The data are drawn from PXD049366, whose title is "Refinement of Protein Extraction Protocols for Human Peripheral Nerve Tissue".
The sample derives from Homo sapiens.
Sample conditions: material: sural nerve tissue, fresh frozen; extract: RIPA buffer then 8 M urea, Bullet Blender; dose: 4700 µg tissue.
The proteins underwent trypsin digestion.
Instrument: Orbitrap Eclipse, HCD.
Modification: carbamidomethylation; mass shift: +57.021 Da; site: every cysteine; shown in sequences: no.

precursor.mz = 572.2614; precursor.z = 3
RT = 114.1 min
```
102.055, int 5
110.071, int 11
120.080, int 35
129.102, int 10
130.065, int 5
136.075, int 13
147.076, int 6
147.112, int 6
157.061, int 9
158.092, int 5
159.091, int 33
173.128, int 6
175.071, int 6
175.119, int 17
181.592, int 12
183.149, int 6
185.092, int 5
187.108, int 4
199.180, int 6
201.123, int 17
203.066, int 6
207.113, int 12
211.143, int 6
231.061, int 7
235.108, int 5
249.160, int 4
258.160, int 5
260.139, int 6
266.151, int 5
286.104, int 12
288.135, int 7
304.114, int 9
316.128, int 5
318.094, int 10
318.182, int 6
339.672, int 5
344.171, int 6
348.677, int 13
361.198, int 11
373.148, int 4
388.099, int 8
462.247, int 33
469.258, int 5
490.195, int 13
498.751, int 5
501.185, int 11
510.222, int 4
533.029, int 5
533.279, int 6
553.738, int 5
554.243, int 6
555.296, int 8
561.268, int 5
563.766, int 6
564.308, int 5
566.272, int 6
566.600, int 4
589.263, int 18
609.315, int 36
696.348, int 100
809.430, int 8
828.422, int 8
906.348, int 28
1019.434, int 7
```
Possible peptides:
  SSEWVSDDISFTWR (99%)
Share of listed intensity explained: 73%
Backbone bonds with an ion: 10 of 13
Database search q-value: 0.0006
Species: Homo sapiens
Precursor neutral mass: 1713.762 Da
Peptide ends: one end was not made by the enzyme
What each peak is:
696.348 → y5
609.315 → y4
120.080 → imm F
159.091 → imm W
462.247 → y3
906.348 → b8
589.263 → b5
175.119 → y1
201.123 → IS internal
490.195 → b4
348.677 → y5^2
286.104 → b3-H2O
207.113 → SF-CO internal
361.198 → y2
318.094 → SDD internal
304.114 → b3
157.061 → b2-H2O
809.430 → y6
288.135 → TW internal
1019.434 → b9
231.061 → DD internal
175.071 → b2
203.066 → SD internal
344.171 → y2-NH3
260.139 → TW-CO internal
147.076 → a2
563.766 → y9^2
173.128 → IS-CO internal
235.108 → SF internal
102.055 → imm E
561.268 → a5
158.092 → y1-NH3
339.672 → y5-H2O^2
316.128 → EW internal
187.108 → VS internal